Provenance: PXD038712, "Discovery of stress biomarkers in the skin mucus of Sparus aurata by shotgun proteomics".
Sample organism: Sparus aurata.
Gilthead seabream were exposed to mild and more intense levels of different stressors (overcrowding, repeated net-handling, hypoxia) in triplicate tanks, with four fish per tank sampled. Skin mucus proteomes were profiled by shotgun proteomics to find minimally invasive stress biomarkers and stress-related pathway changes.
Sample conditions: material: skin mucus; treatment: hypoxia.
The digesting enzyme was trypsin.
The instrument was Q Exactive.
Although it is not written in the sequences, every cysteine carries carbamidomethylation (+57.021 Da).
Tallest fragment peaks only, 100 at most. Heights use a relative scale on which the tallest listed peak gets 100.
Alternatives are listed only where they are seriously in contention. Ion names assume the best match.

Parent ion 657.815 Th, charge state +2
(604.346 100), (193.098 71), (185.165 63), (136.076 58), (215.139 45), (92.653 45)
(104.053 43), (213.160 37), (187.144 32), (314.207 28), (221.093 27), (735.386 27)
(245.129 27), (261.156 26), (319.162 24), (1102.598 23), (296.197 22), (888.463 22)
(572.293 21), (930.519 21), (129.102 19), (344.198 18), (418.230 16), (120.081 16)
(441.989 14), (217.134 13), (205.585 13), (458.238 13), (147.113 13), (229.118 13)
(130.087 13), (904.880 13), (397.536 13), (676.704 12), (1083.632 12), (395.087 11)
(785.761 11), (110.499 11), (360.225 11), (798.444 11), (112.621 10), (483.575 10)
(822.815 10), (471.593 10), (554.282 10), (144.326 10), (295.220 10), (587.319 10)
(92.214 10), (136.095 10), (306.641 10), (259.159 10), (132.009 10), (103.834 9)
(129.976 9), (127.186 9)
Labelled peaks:
ion	m/z
y1 +K	147.11
y2 +N	261.16
y3 +V	360.23
y5 +PF	604.35
y6 +M	735.39
b2 +GY	221.09
y1-H2O	129.10
y1-NH3	130.09
y5-NH3	587.32
a2	193.10
int(PFV)	344.20
int(PFVN)	458.24
imm. M	104.05
imm. F	120.08
imm. Y	136.08
Peptide call: GYMDLMPFVNK (confidence 99%)
Modifications: none | Calculated monoisotopic mass: 1313.6148 Da | Explained intensity: 39% | Bond coverage: 6 of 10 | Source protein: Thioredoxin-like 1 (TXNL1, A0A671V7N9) | Position in protein: 122-132 | Organism: Sparus aurata | Neutral mass: 1313.615 Da